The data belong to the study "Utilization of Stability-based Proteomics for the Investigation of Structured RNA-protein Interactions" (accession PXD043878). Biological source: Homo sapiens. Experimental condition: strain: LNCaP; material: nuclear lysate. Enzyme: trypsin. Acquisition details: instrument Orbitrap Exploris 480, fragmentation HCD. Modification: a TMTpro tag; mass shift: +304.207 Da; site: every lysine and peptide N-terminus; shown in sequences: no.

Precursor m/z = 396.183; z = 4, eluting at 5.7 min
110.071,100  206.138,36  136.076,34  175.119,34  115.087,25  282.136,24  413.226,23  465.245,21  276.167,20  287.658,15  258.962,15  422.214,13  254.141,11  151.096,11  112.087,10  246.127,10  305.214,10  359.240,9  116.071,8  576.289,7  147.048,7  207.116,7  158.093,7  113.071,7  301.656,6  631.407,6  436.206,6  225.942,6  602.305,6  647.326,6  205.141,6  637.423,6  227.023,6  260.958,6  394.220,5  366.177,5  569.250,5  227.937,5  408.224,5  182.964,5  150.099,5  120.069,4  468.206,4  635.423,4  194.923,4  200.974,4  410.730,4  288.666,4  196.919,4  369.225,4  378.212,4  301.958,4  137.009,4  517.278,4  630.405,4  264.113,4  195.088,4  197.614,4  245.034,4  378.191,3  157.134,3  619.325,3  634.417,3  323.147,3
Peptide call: CGHEGM[+15.9949]AYHTR
Estimated probability: 0.99
Theoretical neutral mass: 1580.7149 Da
Bonds covered: 9 of 10
From protein: DNA-directed RNA polymerase I subunit RPA12 (POLR1H, Q9P1U0)
Location: 90-100
Species: Homo sapiens
Assignments: H immonium = 110.071, R-NH3 immonium = 112.087, Y immonium = 136.076, y1-NH3 = 158.093, y1 = 175.119, int. GH = 195.088, y3(2+) = 207.116, y2 = 276.167, b3(2+) = 301.656, tag ion = 305.214, b4(2+) = 366.177, b1 = 408.224, y3 = 413.226, b2 = 465.245, b6(2+) = 468.206, y4 = 576.289, b3 = 602.305, y5 = 647.326